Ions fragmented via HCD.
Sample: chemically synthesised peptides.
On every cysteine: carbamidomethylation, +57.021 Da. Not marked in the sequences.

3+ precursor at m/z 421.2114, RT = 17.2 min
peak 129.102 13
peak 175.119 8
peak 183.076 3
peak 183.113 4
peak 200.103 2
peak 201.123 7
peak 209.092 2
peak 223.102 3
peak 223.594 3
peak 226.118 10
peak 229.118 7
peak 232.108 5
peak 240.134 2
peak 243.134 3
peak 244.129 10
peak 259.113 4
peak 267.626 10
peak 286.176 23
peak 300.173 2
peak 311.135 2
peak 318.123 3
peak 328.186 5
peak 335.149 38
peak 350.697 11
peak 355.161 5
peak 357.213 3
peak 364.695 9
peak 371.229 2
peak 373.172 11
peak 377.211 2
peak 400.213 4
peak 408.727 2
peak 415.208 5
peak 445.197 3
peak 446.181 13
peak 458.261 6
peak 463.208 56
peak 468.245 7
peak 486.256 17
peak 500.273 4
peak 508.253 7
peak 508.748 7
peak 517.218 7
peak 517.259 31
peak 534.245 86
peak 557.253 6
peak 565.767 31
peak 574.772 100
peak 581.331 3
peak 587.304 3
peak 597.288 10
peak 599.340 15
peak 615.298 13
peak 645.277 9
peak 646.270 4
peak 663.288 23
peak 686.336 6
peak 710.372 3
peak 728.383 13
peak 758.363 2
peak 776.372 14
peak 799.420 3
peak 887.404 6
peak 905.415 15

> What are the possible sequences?
LDKELEAQCR, probability 99%

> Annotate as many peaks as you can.
175.119: y(1)
335.149: y(2)
463.208: y(3)
232.108: y(3)++
534.245: y(4)
267.626: y(4)++
663.288: y(5)
776.372: y(6)
905.415: y(7)
517.259: y(8)++
574.772: y(9)++
229.118: b(2)
357.213: b(3)
486.256: b(4)
599.340: b(5)
300.173: b(5)++
728.383: b(6)
364.695: b(6)++
799.420: b(7)
400.213: b(7)++
318.123: y(2)-NH3
445.197: y(3)-H2O
446.181: y(3)-NH3
223.594: y(3)-NH3++
517.218: y(4)-NH3
259.113: y(4)-NH3++
645.277: y(5)-H2O
758.363: y(6)-H2O
887.404: y(7)-H2O
508.253: y(8)-H2O++
508.748: y(8)-NH3++
565.767: y(9)-H2O++
468.245: b(4)-H2O
581.331: b(5)-H2O
710.372: b(6)-H2O
201.123: a(2)
458.261: a(4)
415.208: precursor-H2O+++
200.103: internal-AQ
243.134: internal-EL
244.129: internal-DK
355.161: internal-DKE-H2O
371.229: internal-KEL
373.172: internal-DKE
500.273: internal-KELE

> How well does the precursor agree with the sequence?
A theoretical m/z of 421.2117 puts the error at -0.7 ppm.

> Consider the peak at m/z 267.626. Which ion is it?
The annotation at m/z 267.626 is y(4)++, which stands for the last 4 residues (AQCR), charge 2+.

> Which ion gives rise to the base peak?
The identity of the m/z 574.772 peak is y(9)++: the last 9 residues (DKELEAQCR), charge 2+.